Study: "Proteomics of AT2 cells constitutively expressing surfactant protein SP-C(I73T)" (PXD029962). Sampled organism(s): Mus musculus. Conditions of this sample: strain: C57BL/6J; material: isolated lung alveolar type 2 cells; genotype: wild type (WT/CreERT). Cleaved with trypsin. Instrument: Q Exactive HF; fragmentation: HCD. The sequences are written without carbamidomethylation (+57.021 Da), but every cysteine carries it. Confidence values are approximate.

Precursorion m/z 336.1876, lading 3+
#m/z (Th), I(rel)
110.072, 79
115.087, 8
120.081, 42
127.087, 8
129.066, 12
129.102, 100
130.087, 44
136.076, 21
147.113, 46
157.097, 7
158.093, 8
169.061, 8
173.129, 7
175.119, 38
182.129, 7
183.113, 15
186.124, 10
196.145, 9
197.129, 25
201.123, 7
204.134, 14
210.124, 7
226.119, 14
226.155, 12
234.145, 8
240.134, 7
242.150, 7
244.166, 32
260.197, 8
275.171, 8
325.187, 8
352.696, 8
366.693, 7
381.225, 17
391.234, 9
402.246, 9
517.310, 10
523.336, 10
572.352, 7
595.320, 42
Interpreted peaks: 147.113 (y1); 204.134 (y2); 275.171 (y3); 381.225 (b3); 595.320 (b5); 366.693 (b6++); 129.102 (y1-H2O); 130.087 (y1-NH3); 186.124 (y2-H2O); 197.129 (a2); 110.072 (imm(H))
Peptide call: (pyro)-QIRVDHAGK
Estimated confidence: firm, 99%
PTMs: cyclisation to pyroglutamate on the N-terminus | Chemical formula: C43H71N15O13 | Cleavages seen: 5 of 8 | Taxon: Mus musculus | Measured neutral mass: 1005.541 Da | Residues the ladder does not order: Q1-R3, V4-D5